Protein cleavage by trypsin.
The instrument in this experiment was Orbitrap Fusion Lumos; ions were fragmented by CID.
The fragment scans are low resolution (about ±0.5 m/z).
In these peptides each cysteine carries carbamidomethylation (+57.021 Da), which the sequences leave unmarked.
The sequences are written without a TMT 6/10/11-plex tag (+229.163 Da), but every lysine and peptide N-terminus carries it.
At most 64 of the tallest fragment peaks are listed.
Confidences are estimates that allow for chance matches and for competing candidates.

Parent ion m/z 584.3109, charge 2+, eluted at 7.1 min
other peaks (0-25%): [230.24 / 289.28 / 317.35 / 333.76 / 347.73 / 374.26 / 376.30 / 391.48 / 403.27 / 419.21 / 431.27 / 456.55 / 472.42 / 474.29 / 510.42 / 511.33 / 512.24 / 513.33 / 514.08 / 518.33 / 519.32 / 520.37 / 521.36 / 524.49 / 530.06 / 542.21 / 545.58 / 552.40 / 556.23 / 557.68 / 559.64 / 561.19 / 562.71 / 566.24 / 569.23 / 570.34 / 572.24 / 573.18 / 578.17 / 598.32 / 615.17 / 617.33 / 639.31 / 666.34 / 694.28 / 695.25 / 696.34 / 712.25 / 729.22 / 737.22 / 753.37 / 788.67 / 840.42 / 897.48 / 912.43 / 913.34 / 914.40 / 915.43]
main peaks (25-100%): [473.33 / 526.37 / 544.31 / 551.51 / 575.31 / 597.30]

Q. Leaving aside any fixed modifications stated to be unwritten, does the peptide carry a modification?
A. Yes, modified as follows: phosphorylation on S5.

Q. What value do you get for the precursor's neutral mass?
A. 1166.607 Da, from (m/z − 1.00728) × 2.

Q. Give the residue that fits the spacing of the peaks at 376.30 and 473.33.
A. Observed difference: 97.03. Matching residue: proline (P). Residue mass: 97.05.

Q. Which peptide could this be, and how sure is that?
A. SGGPS[Phospho]PK
Match probability: 0.99

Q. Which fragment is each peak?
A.
| m/z | ion |
|---|---|
| 473.33 | y2 |
| 597.30 | b5-H3PO4 |
| 575.31 | parent-H2O++ |
| 431.27 | b3 |
| 695.25 | b5 |
| 753.37 | y6-H3PO4 |
| 317.35 | b1 |
| 376.30 | y1 |
| 374.26 | b2 |
| 598.32 | b5-H3PO4 isotope |
| 694.28 | b6-H3PO4 |
| 474.29 | y2 isotope |
| 403.27 | a3 |

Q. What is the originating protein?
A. RNA binding motif protein, X-linked-like-1 (RBMXL1, Q96E39), residues 157 to 163.

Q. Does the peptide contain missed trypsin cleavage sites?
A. None were missed.